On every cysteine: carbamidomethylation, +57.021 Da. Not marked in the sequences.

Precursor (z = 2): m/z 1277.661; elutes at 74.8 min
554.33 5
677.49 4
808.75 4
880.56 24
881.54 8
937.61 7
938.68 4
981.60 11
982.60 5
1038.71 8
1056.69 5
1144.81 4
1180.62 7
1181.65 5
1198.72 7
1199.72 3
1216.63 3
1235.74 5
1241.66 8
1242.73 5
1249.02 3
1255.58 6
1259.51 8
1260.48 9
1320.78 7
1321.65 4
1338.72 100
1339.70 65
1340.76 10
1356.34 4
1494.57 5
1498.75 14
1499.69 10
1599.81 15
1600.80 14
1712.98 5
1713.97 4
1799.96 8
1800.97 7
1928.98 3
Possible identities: {"ALQSLLESLTCPPYTPTQHLER": 0.90}
Calculated mass: 2553.2897 Da | Share of listed intensity explained: 81% | Cleavages seen: 11 of 21 | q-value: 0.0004 | Protein: CYFIP-related Rac1 interactor A (Cyria, Q8BHZ0) | Organism: Mus musculus | Measured neutral mass: 2553.307 Da | Residues the ladder does not order: A1-L6, P16-Q18, H19-R22
Identified fragments:
554.33  y4
880.56  y7
881.54  y7+i
937.61  b9-18
981.60  y8
982.60  y8+i
1038.71  b10-18
1056.69  b10
1144.81  y9
1198.72  b11-18
1216.63  b11
1241.66  y10
1242.73  y10+i
1320.78  y11-18
1338.72  y11
1339.70  y11+i
1498.75  y12
1499.69  y12+i
1599.81  y13
1600.80  y13+i
1712.98  y14
1713.97  y14+i
1799.96  y15
1800.97  y15+i
1928.98  y16

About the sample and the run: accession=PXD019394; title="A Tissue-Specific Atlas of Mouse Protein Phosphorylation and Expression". The sample was prepared from Mus musculus. Sample conditions: run type: fraction series; material: brain; extract: whole proteome, in-gel tryptic digest; fraction: 9. Proteolytic enzyme: trypsin. Setup: LTQ Orbitrap, CID. Expect fragment mass errors of up to 0.5 m/z.